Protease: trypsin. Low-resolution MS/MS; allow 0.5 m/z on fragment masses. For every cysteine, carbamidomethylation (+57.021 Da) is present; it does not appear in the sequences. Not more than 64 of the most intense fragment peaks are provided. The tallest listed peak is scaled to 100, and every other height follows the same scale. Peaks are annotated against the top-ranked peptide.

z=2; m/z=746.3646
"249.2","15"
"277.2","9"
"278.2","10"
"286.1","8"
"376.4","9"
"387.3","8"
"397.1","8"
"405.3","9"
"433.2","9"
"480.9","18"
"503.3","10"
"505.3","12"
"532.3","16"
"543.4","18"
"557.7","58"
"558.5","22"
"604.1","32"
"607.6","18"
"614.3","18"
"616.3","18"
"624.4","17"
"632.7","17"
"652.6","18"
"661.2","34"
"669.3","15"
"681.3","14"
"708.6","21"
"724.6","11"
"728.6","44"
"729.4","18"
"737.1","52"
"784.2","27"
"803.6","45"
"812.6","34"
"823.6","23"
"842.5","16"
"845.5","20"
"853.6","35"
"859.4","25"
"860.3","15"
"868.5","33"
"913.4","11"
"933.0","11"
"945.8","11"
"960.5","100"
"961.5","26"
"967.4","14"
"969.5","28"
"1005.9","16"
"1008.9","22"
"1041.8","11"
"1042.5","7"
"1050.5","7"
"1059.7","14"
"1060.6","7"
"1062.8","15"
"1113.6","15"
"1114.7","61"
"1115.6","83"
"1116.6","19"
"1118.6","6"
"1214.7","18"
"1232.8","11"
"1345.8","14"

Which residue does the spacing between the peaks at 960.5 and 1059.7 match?
Gap of 99.2 observed, consistent with residue mass 99.1 for valine (V).

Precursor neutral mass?
By the relation M = (m/z − 1.00728) × 2, M is 1490.715 Da.

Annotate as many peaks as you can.
y6 = 708.6, y7 = 823.6, y8 = 960.5, y8²⁺ = 480.9, y9 = 1059.7, y10²⁺ = 604.1, y11²⁺ = 661.2, b3 = 286.1, b4 = 433.2, b5 = 532.3, b6 = 669.3, b10 = 1118.6, b11 = 1232.8, b12 = 1345.8, y9-NH3 = 1042.5, b11-H2O = 1214.7, a4 = 405.3, precursor-H2O²⁺ = 737.1, y8 iso1 = 961.5, y9 iso1 = 1060.6

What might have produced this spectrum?
  GLDFVHDNGYNLK: 0.99

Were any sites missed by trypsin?
Count: 0.